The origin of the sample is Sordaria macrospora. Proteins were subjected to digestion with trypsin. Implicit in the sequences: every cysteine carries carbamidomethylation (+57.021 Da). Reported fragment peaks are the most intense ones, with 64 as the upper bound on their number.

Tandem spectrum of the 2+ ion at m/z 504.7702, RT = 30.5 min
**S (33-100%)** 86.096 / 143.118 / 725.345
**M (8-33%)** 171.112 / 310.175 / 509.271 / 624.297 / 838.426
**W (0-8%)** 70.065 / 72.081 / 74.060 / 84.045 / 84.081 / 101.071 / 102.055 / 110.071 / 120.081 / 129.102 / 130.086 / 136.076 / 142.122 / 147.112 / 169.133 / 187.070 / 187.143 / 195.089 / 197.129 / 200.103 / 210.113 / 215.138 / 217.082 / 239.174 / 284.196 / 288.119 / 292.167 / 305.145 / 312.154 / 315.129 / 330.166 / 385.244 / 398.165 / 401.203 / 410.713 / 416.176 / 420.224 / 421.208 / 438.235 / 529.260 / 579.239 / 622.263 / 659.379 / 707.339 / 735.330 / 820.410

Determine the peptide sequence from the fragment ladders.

The precursor has m/z 504.7702 and charge 2+, which gives a neutral mass of 1007.526 Da.

y ions read from the C-terminal end; the starting point is water plus a proton (19.018):
y1 147.112: +128.094 = K
y2 310.175: +163.063 = Y
y3 438.235: +128.060 = Q
y4 509.271: +71.036 = A
y5 624.297: +115.026 = D
y6 725.345: +101.048 = T
y7 838.426: +113.081 = L/I
Remainder from the last y ion to MH+: 170.11 = a gap (could be A + V, or G + L/I, in either order)

The b-ion series, read from the N-terminus, with a start of 1.007 (one proton):
b2 171.112: +170.105 = a gap (could be A + V, or G + L/I, in either order)
b3 284.196: +113.084 = L/I
b4 385.244: +101.048 = T

Combined: (170.105 Da)LTDAQYK. These steps give only the mass of each gap. Any L could be I.

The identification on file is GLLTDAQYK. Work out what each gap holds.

170.105 = GL (calculated 170.106)
The whole peptide comes to 1007.529 Da, against 1007.526 measured.

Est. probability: 0.99
Marked peaks:
ion	m/z
y1	147.112
y2	310.175
y3	438.235
y4	509.271
y5	624.297
y6	725.345
y7	838.426
b2	171.112
b3	284.196
b4	385.244
y1-H2O	129.102
y1-NH3	130.086
y2-H2O	292.167
y3-H2O	420.224
y3-NH3	421.208
y6-H2O	707.339
y7-H2O	820.410
y7-H2O^2	410.713
a2	143.118
internal DA	187.070
internal LT-CO	187.143
internal LT-H2O	197.129
internal AQ	200.103
internal LT	215.138
internal TD	217.082
internal TDA	288.119
internal LTD-H2O	312.154
internal DAQ	315.129
internal LTD	330.166
internal LTDA	401.203
internal TDAQ	416.176
immonium T	74.060
immonium Q-NH3	84.045
immonium K-NH3	84.081
immonium L/I	86.096
immonium Q	101.071
immonium Y	136.076